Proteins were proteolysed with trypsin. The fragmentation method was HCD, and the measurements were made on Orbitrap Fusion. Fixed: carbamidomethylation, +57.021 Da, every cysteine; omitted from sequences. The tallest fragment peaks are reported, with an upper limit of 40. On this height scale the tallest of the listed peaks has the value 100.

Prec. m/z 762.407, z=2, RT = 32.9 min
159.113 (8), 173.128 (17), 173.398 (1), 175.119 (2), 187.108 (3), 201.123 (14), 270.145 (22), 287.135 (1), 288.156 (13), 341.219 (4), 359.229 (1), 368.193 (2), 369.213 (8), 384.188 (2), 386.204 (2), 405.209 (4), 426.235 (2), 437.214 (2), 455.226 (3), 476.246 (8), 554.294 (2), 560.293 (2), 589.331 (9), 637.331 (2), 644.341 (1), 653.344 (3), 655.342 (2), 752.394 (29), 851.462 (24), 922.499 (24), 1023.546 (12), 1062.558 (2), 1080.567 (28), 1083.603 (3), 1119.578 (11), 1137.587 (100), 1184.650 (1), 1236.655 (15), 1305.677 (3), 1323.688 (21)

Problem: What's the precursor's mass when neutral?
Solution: The expression (m/z − 1.00728) × 2 evaluates to 1522.799 Da.

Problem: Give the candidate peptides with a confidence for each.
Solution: SLSVGGTAVYLATER
Est. probability: 99%

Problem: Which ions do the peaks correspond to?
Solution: 159.11: internal SV-CO | 173.13: a(2) | 175.12: y(1) | 187.11: internal SV | 201.12: b(2) | 270.15: b(3)-H2O | 287.14: y(2)-NH3 | 288.16: b(3) | 369.21: b(4)-H2O | 405.21: y(3) | 426.24: y(7) 2+ | 476.25: y(4) | 560.29: y(11)-H2O 2+ | 589.33: y(5) | 653.34: y(13)-H2O 2+ | 655.34: b(8)-H2O | 752.39: y(6) | 851.46: y(7) | 922.50: y(8) | 1023.55: y(9) | 1062.56: y(10)-H2O | 1080.57: y(10) | 1119.58: y(11)-H2O | 1137.59: y(11) | 1236.66: y(12) | 1305.68: y(13)-H2O | 1323.69: y(13)

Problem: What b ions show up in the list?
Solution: b2 and b3.